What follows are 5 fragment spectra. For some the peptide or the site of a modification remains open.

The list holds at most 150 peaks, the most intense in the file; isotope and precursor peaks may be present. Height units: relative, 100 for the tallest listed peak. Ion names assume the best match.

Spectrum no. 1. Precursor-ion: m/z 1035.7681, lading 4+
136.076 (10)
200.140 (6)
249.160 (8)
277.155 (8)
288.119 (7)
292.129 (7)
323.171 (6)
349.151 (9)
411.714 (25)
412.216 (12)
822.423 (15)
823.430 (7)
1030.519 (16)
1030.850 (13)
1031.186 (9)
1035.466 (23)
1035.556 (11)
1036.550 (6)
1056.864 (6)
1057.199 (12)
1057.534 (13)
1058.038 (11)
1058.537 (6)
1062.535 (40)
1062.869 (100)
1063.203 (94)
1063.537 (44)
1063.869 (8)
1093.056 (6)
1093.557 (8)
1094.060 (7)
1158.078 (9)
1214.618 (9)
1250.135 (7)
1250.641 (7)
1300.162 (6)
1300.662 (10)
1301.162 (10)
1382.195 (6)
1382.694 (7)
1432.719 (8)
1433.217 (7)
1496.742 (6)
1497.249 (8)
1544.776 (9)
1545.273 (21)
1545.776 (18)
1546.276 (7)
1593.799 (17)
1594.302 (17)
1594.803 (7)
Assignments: {"136.076": "immonium Y", "249.160": "a2", "277.155": "b2", "288.119": "int(TEG)", "323.171": "int(PPGA)", "349.151": "int(GYQ)", "411.714": "y7++", "412.216": "int(PKGE)", "822.423": "y7", "823.430": "y7 13C", "1062.535": "y30+++", "1062.869": "y30+++ 13C", "1063.203": "y30+++ 13C2", "1063.537": "y30+++ 13C3", "1093.056": "y20++", "1093.557": "y20++ 13C", "1094.060": "y20++ 13C2", "1300.162": "y24++", "1300.662": "y24++ 13C", "1301.162": "y24++ 13C2", "1544.776": "y29++", "1545.273": "y29++ 13C", "1545.776": "y29++ 13C2", "1546.276": "y29++ 13C3"}
Peptide matches:
1) LYTEGYQVPPGATYTAIEAPKGEFGVYLVSDGSSRPYR as its M+1 isotope - tentative

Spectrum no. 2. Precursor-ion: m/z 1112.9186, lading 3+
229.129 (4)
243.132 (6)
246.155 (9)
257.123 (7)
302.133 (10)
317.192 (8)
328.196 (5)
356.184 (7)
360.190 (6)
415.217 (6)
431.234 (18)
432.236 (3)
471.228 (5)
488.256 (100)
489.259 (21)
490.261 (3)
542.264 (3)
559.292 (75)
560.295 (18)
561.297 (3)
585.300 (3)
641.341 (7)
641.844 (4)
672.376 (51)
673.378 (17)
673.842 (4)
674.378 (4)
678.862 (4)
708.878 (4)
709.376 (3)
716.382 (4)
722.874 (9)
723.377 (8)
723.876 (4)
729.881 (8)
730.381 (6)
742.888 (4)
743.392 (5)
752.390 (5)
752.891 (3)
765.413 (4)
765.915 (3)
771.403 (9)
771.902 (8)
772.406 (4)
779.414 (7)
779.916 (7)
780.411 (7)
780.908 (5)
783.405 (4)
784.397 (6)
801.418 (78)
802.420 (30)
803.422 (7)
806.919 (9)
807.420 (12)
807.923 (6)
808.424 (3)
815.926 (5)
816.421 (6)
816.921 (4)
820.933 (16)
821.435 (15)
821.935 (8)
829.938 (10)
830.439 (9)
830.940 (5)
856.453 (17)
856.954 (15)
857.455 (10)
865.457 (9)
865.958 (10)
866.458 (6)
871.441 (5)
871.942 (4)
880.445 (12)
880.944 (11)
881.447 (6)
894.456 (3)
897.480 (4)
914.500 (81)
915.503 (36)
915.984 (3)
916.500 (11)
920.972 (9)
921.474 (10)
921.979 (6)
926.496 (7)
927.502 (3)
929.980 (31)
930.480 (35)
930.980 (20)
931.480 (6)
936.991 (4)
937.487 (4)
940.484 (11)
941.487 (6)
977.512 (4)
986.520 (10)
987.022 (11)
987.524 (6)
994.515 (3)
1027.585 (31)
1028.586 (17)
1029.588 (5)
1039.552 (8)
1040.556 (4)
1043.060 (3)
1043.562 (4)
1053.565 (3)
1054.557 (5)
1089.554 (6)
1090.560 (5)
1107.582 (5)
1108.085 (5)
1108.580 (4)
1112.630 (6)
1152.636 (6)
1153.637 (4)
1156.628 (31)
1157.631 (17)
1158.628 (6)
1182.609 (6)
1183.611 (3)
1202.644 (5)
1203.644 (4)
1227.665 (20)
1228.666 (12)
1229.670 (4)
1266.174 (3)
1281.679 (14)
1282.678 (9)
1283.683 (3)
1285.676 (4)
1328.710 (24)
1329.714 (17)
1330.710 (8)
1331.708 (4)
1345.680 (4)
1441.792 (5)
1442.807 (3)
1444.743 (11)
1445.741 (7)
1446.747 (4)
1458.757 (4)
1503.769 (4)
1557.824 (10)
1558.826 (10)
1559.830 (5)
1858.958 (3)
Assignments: {"229.129": "y2-NH3", "243.132": "int(LE)", "246.155": "y2", "257.123": "int(NAA)", "302.133": "int(TAE)", "317.192": "y3", "360.190": "int(PVY)", "415.217": "int(LTAE)", "431.234": "y4", "432.236": "y4 13C", "471.228": "y5-NH3", "488.256": "y5", "489.259": "y5 13C", "490.261": "y5 13C2", "542.264": "y6-NH3", "559.292": "y6", "560.295": "y6 13C", "561.297": "y6 13C2", "672.376": "y7", "673.378": "y7 13C", "674.378": "y7 13C2", "783.405": "y8-H2O", "784.397": "y8-NH3", "801.418": "y8", "802.420": "y8 13C", "803.422": "y8 13C2", "897.480": "y9-NH3", "914.500": "y9", "915.503": "y9 13C", "916.500": "y9 13C2", "1027.585": "y10", "1028.586": "y10 13C", "1029.588": "y10 13C2", "1156.628": "y11", "1157.631": "y11 13C", "1158.628": "y11 13C2", "1182.609": "y22-H2O++", "1227.665": "y12", "1228.666": "y12 13C", "1229.670": "y12 13C2", "1328.710": "y13", "1329.714": "y13 13C", "1330.710": "y13 13C2", "1331.708": "y13 13C3", "1441.792": "y14", "1442.807": "y14 13C", "1557.824": "y30-NH3++"}
Peptide matches:
1) [+42.0106]-YRIGVGAPVYMAAVLEYLTAEILELAGNAAR - good
Mass error: -7.4 ppm; Organism: Homo sapiens

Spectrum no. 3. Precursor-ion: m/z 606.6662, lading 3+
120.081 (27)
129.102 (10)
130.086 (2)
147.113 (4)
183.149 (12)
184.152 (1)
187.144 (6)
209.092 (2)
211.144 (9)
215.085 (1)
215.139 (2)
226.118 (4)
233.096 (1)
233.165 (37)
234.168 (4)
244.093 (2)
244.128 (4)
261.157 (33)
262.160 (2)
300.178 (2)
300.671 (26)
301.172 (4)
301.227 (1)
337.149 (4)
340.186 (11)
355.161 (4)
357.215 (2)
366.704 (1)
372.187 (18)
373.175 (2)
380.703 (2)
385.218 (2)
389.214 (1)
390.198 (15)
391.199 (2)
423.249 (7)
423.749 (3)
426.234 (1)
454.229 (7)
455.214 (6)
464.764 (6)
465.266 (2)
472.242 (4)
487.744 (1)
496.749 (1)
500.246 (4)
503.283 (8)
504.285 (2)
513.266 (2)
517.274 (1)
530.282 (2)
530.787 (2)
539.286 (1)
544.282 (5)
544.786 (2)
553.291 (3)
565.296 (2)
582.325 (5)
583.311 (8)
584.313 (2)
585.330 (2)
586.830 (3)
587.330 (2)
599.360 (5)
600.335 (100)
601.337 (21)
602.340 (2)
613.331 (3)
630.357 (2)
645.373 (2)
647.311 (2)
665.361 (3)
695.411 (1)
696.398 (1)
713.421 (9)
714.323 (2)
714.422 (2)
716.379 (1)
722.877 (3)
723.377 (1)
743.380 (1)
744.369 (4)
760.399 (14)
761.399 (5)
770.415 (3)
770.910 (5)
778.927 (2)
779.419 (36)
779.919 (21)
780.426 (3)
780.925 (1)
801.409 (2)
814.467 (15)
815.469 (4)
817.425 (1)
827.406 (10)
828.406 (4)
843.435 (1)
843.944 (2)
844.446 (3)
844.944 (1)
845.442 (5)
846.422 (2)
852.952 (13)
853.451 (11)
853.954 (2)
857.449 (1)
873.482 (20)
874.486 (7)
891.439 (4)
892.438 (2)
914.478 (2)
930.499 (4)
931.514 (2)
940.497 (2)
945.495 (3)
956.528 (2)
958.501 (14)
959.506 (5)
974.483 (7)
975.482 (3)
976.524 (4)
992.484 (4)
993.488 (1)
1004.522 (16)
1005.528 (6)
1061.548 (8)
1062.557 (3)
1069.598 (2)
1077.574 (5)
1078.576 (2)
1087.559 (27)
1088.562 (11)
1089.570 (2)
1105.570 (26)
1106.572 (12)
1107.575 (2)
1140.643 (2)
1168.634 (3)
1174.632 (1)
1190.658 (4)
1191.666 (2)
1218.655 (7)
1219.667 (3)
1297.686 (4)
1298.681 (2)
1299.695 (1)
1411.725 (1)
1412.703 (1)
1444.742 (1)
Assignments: {"120.081": "immonium F", "129.102": "y1-H2O", "130.086": "y1-NH3", "147.113": "y1", "183.149": "int(LP-CO)", "184.152": "int(LP-CO) 13C", "187.144": "int(TL-CO)", "211.144": "int(LP)", "215.085": "int(MT-H2O)", "215.139": "int(TL)", "233.096": "int(MT)", "233.165": "a2", "234.168": "a2 13C", "244.093": "int(QN[+0.9840])", "244.128": "y2-H2O", "261.157": "b2", "262.160": "b2 13C", "300.671": "y5++", "301.172": "y5++ 13C", "357.215": "y6++", "372.187": "b6-NH3++", "373.175": "y3-NH3", "380.703": "b6++", "385.218": "int(LDR)", "390.198": "y3", "391.199": "y3 13C", "454.229": "int(PIQN[+0.9840])", "500.246": "int(LDRD)", "503.283": "y4", "504.285": "y4 13C", "544.282": "b9-H2O++", "544.786": "b9-H2O++ 13C", "553.291": "b9++", "583.311": "y5-NH3", "584.313": "y5-NH3 13C", "600.335": "y5", "601.337": "y5 13C", "602.340": "y5 13C2", "645.373": "b5", "665.361": "y11++", "696.398": "y6-NH3", "713.421": "y6", "714.422": "y6 13C", "722.877": "y12++", "723.377": "y12++ 13C", "760.399": "b6", "761.399": "b6 13C", "770.415": "b13-NH3++", "770.910": "y13-NH3++", "778.927": "b13++", "779.419": "y13++", "779.919": "y13++ 13C", "780.426": "y13++ 13C2", "780.925": "y13++ 13C3", "814.467": "y7", "815.469": "y7 13C", "843.944": "y14-H2O++", "844.446": "y14-NH3++", "844.944": "y14-NH3++ 13C", "852.952": "y14++", "853.451": "y14++ 13C", "853.954": "y14++ 13C2", "873.482": "b7", "874.486": "b7 13C", "976.524": "a8", "1004.522": "b8", "1005.528": "b8 13C", "1077.574": "a9", "1078.576": "a9 13C", "1087.559": "b9-H2O", "1088.562": "b9-H2O 13C", "1089.570": "b9-H2O 13C2", "1105.570": "b9", "1106.572": "b9 13C", "1107.575": "b9 13C2", "1190.658": "a10", "1191.666": "a10 13C", "1218.655": "b10", "1219.667": "b10 13C", "1297.686": "b11-H2O", "1298.681": "b11-H2O 13C", "1299.695": "b11-H2O 13C2", "1444.742": "y12"}
Peptide matches:
1) LFLDRDLMTLPIQN[+0.9840]K - fair
2) LFLDRDLMTLPIQ[+0.9840]NK - speculative
Organism: Homo sapiens

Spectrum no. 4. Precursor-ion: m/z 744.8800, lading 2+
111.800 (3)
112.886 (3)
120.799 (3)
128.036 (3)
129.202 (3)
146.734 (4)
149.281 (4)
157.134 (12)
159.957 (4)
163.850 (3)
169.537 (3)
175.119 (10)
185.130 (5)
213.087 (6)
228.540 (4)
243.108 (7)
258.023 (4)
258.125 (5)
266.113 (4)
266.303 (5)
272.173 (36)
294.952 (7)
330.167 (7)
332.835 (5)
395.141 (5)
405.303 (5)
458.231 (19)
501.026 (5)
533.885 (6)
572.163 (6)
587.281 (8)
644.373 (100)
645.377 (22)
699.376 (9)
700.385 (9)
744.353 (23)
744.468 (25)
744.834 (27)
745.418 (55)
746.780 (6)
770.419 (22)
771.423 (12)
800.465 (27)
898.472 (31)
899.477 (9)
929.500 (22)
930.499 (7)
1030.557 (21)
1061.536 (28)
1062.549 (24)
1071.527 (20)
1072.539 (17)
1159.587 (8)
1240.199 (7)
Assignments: {"157.134": "a2", "175.119": "y1", "185.130": "b2", "272.173": "y2", "458.231": "y4", "699.376": "y6", "770.419": "y7", "771.423": "y7 13C", "898.472": "y8", "899.477": "y8 13C", "1061.536": "y9", "1071.527": "b10-NH3", "1072.539": "b10-NH3 13C"}
Peptide matches:
1) ALN[+0.9840]QYQAQLGEPR - fair
2) ALNQ[+0.9840]YQAQLGEPR - speculative
Organism: Homo sapiens

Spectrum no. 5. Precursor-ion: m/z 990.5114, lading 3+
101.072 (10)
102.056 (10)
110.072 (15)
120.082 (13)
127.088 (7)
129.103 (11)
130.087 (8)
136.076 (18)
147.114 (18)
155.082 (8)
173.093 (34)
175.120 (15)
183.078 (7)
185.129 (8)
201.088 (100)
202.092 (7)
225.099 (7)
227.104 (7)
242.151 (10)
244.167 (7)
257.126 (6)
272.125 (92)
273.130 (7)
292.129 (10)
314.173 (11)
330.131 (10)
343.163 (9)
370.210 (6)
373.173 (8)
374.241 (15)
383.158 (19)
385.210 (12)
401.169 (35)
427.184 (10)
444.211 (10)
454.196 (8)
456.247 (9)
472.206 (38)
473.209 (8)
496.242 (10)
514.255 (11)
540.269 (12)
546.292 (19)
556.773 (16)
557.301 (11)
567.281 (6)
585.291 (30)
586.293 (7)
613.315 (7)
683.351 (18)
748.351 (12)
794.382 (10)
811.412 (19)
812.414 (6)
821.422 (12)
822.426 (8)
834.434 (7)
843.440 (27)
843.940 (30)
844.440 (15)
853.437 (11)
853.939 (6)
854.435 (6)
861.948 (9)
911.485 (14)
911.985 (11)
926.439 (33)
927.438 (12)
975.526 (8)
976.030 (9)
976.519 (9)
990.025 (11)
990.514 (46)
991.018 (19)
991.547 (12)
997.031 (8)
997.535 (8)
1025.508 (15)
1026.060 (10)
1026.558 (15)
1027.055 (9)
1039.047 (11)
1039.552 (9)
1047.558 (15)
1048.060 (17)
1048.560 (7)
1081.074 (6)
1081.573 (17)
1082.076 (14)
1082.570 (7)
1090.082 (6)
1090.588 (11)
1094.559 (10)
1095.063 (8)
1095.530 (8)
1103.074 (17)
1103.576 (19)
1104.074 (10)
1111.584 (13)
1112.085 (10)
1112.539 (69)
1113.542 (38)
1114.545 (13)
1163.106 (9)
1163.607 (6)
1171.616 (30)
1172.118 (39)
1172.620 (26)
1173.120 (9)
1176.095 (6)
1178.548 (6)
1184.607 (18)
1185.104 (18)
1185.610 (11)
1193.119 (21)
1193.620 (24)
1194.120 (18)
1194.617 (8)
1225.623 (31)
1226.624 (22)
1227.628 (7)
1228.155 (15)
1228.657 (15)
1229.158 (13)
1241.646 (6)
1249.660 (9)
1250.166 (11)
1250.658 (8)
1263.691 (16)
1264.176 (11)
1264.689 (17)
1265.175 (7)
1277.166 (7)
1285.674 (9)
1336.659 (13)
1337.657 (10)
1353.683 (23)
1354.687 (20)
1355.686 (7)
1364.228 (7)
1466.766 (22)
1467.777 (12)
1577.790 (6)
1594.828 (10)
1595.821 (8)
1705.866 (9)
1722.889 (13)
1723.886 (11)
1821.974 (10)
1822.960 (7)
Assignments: {"101.072": "immonium Q", "102.056": "immonium E", "110.072": "immonium H", "129.103": "y1-H2O", "130.087": "y1-NH3", "136.076": "immonium Y", "147.114": "y1", "173.093": "a2", "183.078": "b2-H2O", "185.129": "int(AL)", "201.088": "b2", "202.092": "b2 13C", "242.151": "int(QL)", "257.126": "int(QQ)", "272.125": "b3", "273.130": "b3 13C", "292.129": "int(YQ)", "314.173": "int(EAL)", "330.131": "int(EAE)", "343.163": "int(VDQ)", "370.210": "int(QQL)", "373.173": "a4", "374.241": "y3", "383.158": "b4-H2O", "385.210": "int(AEAL)", "401.169": "b4", "444.211": "a5", "454.196": "b5-H2O", "472.206": "b5", "473.209": "b5 13C", "546.292": "y5", "556.773": "y10++", "567.281": "b6-H2O", "585.291": "b6", "586.293": "b6 13C", "613.315": "y11++", "683.351": "y6", "748.351": "b7", "794.382": "y7-NH3", "811.412": "y7", "812.414": "y7 13C", "853.437": "y15-NH3++", "853.939": "y15-NH3++ 13C", "854.435": "y15-NH3++ 13C2", "861.948": "y15++", "911.485": "y16++", "911.985": "y16++ 13C", "926.439": "y8", "927.438": "y8 13C", "990.514": "precursor+++", "997.031": "y17++", "997.535": "y17++ 13C", "1025.508": "y9", "1039.047": "y18-NH3++", "1039.552": "y18-NH3++ 13C", "1047.558": "y18++", "1048.060": "y18++ 13C", "1048.560": "y18++ 13C2", "1103.074": "y19-NH3++", "1103.576": "y19-NH3++ 13C", "1104.074": "y19-NH3++ 13C2", "1111.584": "y19++", "1112.085": "y19++ 13C", "1112.539": "y10", "1113.542": "y10 13C", "1114.545": "y10 13C2", "1184.607": "y20-NH3++", "1185.104": "y20-NH3++ 13C", "1185.610": "y20-NH3++ 13C2", "1193.119": "y20++", "1193.620": "y20++ 13C", "1194.120": "y20++ 13C2", "1194.617": "y20++ 13C3", "1225.623": "y11", "1226.624": "y11 13C", "1227.628": "y11 13C2", "1249.660": "y21++", "1250.166": "y21++ 13C", "1250.658": "y21++ 13C2", "1336.659": "y12-NH3", "1337.657": "y12-NH3 13C", "1353.683": "y12", "1354.687": "y12 13C", "1355.686": "y12 13C2", "1466.766": "y13", "1467.777": "y13 13C", "1577.790": "y14-NH3", "1594.828": "y14", "1595.821": "y14 13C", "1705.866": "y15-NH3", "1722.889": "y15", "1723.886": "y15 13C"}
Peptide matches:
1) AEAEALYQTK[+43.0058]VQQLQISVDQHGDNLK - firm
Mass error: +7.9 ppm; Organism: Homo sapiens

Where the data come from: Organism of origin: Homo sapiens. Proteins were digested with trypsin. Fragmentation by HCD.